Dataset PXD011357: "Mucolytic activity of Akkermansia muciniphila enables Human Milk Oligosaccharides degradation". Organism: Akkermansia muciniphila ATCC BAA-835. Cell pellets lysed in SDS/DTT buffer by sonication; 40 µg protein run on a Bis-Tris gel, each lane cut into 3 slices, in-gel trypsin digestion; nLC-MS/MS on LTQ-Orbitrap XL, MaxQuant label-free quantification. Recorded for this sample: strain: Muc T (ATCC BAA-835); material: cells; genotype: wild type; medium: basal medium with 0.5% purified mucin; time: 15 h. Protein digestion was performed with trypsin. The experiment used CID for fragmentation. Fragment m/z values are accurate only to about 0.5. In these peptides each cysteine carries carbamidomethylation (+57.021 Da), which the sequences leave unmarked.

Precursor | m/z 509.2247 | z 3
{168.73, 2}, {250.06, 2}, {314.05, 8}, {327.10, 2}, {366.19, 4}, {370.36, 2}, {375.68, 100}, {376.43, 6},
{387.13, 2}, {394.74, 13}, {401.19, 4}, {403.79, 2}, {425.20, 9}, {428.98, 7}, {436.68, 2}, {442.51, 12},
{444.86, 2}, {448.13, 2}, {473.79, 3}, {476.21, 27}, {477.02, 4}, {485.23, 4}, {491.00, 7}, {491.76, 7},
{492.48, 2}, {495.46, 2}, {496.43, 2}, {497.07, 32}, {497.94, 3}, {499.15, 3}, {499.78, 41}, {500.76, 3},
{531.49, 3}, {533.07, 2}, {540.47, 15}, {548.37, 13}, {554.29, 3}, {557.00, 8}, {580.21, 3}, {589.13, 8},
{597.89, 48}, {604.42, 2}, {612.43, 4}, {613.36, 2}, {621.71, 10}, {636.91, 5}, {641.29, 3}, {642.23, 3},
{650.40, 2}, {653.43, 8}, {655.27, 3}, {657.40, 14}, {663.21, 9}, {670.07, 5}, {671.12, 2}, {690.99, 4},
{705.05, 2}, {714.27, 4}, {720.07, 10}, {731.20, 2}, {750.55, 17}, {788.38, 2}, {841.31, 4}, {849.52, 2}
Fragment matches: y(10)++ = 597.89; y(8)++ = 476.21; y(9)++ = 540.47; y(7)++ = 394.74; y(11)+++ = 442.51; y(11)++ = 663.21; b(3)-H2O = 314.05; y(3) = 401.19; y(6)++ = 366.19; y(7) = 788.38
Best match: EAMDQYGSDKPER
Assignment confidence: near certain
Modified residues: none | Monoisotopic mass: 1524.6515 Da | Precursor error: +0.5 ppm | Share of listed intensity explained: 26% | Cleavages seen: 7 of 12 | Order not shown by the fragments: E1-A2, S8-K10, P11-R13